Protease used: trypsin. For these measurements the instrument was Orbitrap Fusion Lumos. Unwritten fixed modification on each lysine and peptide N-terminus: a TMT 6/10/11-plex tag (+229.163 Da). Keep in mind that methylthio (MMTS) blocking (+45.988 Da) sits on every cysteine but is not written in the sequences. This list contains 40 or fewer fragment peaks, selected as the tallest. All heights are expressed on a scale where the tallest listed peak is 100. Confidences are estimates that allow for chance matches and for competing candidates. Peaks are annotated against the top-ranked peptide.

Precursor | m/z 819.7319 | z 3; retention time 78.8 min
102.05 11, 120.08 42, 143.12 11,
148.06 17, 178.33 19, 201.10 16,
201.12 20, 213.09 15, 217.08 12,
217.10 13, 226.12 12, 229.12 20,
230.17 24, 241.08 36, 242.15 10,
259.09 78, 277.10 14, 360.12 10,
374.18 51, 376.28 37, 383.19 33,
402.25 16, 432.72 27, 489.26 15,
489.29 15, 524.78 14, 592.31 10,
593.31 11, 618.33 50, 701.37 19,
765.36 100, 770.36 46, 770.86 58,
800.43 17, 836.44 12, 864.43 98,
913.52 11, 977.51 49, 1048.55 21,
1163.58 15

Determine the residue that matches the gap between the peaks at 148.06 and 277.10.
Here the gap is 129.04, a match for glutamate (E) with its residue mass of 129.04.

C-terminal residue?
Glutamate, i.e. E.

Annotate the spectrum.
148.06: y1 +E, 277.10: y2 +E, 402.25: b2 +TA, 489.29: b3 +S, 618.33: b4 +E, 765.36: b5 +M[+15.9949], 864.43: b6 +V, 977.51: b7 +L, 1048.55: b8 +A, 1163.58: b9 +D, 259.09: y2-18, 701.37: b5-64, 800.43: b6-64, 913.52: b7-64, 836.44: a6, 201.12: int. VE-28, 217.08: int. SE, 229.12: int. VE, 242.15: int. VAA, 102.05: imm. E, 120.08: imm. F, 230.17: cleaved tag

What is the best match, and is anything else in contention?
TASEM[+15.9949]VLADDNFSTIVAAVEE 99%

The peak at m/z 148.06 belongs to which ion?
m/z 148.06 is assigned as y1, that is, the last residue (E), charge 1+.

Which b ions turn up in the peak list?
b2, b3, b4, b5, b6, b7, b8 and b9.

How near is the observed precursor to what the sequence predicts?
Theoretical m/z = 819.7350, thus error = -3.8 ppm.